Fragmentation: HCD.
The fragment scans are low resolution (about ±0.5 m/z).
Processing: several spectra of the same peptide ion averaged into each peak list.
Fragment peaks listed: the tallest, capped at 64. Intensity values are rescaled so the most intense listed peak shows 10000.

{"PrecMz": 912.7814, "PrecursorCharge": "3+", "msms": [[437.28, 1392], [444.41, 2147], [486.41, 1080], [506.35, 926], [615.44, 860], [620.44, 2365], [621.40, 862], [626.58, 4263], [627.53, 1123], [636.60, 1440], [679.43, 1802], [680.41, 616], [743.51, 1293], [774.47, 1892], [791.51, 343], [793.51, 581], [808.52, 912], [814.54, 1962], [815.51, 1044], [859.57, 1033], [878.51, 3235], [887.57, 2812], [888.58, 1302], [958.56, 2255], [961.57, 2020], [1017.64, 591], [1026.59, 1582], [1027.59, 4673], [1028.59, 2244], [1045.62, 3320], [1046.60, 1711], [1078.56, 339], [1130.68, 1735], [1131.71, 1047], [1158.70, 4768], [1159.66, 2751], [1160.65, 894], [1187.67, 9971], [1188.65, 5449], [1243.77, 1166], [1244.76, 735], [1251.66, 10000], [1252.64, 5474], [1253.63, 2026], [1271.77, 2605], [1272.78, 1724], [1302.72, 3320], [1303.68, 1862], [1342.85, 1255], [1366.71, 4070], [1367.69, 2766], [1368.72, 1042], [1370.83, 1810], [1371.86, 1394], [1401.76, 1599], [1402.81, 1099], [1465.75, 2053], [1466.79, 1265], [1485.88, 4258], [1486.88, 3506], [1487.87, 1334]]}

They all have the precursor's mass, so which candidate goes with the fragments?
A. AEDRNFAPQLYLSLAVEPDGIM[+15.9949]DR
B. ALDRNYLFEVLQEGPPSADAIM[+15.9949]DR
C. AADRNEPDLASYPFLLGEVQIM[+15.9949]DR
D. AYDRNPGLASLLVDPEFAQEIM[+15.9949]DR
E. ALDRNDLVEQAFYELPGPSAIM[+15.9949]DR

Choose D, AYDRNPGLASLLVDPEFAQEIM[+15.9949]DR.

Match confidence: 99%
Marked peaks: 437.28 (y3); 444.41 (b8++); 506.35 (b4); 620.44 (b5); 621.40 (b5 iso1); 626.58 (y10++); 636.60 (b12++); 679.43 (y5); 680.41 (y5 iso1); 743.51 (b14++); 774.47 (b7); 859.57 (a8); 878.51 (y7); 887.57 (b8); 888.58 (b8 iso1); 958.56 (b9); 1017.64 (a10); 1027.59 (b10-H2O); 1045.62 (b10); 1046.60 (b10 iso1); 1130.68 (a11); 1158.70 (b11); 1159.66 (b11 iso1); 1251.66 (y10); 1252.64 (y10 iso1); 1271.77 (b12); 1272.78 (b12 iso1); 1366.71 (y11); 1367.69 (y11 iso1); 1370.83 (b13); 1371.86 (b13 iso1); 1465.75 (y12); 1466.79 (y12 iso1); 1485.88 (b14); 1486.88 (b14 iso1)